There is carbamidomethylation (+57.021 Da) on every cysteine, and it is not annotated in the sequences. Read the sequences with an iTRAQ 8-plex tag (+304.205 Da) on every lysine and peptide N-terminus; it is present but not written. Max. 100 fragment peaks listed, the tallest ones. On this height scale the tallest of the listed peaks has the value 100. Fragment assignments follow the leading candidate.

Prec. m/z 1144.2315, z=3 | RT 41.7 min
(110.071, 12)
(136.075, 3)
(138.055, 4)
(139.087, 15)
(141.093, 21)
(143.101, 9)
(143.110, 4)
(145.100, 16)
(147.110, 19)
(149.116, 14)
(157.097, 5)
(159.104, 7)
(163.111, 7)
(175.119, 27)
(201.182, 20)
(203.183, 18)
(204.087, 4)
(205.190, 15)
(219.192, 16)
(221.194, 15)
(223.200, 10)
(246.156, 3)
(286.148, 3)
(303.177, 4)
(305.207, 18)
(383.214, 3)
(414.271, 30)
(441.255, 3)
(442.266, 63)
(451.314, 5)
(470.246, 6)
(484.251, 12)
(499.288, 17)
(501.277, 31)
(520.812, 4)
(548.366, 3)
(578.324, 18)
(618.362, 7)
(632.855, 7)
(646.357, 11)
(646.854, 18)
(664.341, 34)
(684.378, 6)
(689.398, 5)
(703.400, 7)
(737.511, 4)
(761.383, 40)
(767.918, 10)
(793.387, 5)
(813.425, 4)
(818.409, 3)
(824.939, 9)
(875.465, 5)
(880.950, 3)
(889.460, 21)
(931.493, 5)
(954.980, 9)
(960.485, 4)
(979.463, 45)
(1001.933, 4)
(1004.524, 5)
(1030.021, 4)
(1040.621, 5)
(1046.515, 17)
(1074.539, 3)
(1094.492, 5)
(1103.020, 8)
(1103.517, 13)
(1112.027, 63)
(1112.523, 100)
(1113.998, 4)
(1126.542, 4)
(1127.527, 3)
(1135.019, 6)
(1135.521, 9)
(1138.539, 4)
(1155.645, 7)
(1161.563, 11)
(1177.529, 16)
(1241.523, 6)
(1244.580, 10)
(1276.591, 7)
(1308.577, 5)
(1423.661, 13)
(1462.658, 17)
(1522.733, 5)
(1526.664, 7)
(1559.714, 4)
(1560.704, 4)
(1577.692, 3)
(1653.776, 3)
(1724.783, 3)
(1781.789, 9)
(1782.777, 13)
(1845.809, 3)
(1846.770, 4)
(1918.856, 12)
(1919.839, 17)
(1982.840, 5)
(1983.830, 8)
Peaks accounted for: 110.071 [immonium H], 175.119 [y1], 246.156 [y2], 383.214 [y3], 470.246 [y4], 520.812 [b4++], 578.324 [b5++], 646.854 [b6++], 684.378 [y6], 703.400 [b7++], 737.511 [b1], 767.918 [b8++], 813.425 [y7], 824.939 [b9++], 880.950 [b10-NH3++], 889.460 [b10++], 954.980 [b11++], 960.485 [y8], 1004.524 [b12++], 1040.621 [b4], 1074.539 [y9], 1126.542 [b14-H2O++], 1138.539 [y19++], 1155.645 [b5], 1161.563 [y10], 1276.591 [y11], 1423.661 [y12], 1522.733 [y13], 1653.776 [y14]
Likeliest peptide: KSTDDHLENEMVFDSNFETLSHAR - near certain
Mods: only the fixed ones; Calculated mass: 3429.6721 Da; Mass error: +0.2 ppm; Matched intensity: 20%; Cleavages seen: 20 of 23; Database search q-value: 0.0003
Apparently also in the isolation window: HGFDGLDM(ox)DWEYPTQR/2 at m/z 1144.02, with 303.177 [y2], 501.277 [y4], 646.357 [b3], 664.341 [y5], 761.383 [b4], 793.387 [y6], 818.409 [b5], 931.493 [b6], 979.463 [y7], 1046.515 [b7], 1094.492 [y8], 1241.523 [y9], 1308.577 [b9], 1526.664 [y12]

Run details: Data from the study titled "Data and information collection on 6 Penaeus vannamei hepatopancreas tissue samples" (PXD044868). Organism: Penaeus vannamei. Sample details: material: hepatopancreas; treatment: white spot syndrome virus infection; time: 12 h post infection. The protease used was trypsin. The data come from Q Exactive HF.